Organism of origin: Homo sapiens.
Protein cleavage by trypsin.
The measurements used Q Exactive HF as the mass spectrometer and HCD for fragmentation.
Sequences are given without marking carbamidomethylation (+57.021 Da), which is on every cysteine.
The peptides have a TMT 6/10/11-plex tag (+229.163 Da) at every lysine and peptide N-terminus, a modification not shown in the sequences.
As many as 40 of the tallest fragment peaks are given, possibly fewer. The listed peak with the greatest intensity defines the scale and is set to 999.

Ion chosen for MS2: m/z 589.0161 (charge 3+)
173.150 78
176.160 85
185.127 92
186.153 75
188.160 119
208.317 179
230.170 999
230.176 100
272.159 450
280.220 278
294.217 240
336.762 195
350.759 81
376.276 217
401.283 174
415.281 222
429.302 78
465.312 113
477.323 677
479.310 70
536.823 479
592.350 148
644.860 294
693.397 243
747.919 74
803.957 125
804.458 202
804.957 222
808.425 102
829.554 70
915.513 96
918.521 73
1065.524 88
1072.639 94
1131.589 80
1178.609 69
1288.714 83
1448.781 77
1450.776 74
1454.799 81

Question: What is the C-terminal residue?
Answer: Lysine, written K.

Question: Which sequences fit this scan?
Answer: KIEQDTDTK
Confidence: confident, 99%

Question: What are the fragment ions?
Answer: 230.170 [whole tag], 294.217 [b_1++], 350.759 [b_2++], 376.276 [y_1+], 415.281 [b_3++], 477.323 [y_2+], 479.310 [b_4++], 536.823 [b_5++], 592.350 [y_3+], 644.860 [b_7++], 693.397 [y_4+], 808.425 [y_5+], 829.554 [b_3+], 1065.524 [y_7+], 1072.639 [b_5+], 1178.609 [y_8+], 1288.714 [b_7+]

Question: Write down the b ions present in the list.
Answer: b1, b2, b3, b4, b5 and b7.

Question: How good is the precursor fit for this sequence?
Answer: By calculation the m/z is 589.0152, which means an error of +1.5 ppm.